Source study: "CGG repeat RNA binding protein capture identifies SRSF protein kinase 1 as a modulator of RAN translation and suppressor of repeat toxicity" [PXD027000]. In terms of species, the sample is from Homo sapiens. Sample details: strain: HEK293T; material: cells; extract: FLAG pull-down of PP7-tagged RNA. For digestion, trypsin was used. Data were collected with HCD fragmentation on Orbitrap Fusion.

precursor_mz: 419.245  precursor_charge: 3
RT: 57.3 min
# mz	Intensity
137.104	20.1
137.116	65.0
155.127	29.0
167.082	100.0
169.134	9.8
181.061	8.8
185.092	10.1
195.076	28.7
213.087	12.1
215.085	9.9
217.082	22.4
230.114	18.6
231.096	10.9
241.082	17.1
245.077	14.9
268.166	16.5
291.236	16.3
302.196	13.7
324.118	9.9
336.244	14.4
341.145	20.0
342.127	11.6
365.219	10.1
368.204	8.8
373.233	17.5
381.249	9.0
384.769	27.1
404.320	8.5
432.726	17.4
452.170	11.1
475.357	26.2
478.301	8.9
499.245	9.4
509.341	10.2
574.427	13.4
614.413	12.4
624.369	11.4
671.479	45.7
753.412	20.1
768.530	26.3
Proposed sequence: EETQPPVALK[Label:13C(6)15N(2)]K[Label:13C(6)15N(2)] (prob. 99%)
Intensity explained: 48%
Observed mass: 1254.713 Da
Order not shown by the fragments: E1-Q4
Peak annotations:
137.116	y1-H2O
155.127	y1
231.096	a2
241.082	b2-H2O
268.166	internal PVA
291.236	y2
336.244	y6++
342.127	b3-H2O
365.219	internal PPVA
381.249	internal PVAL
384.769	y7++
404.320	y3
475.357	y4
478.301	internal PPVAL
574.427	y5
614.413	internal PPVALK[Label:13C(6)15N(2)]
671.479	y6
768.530	y7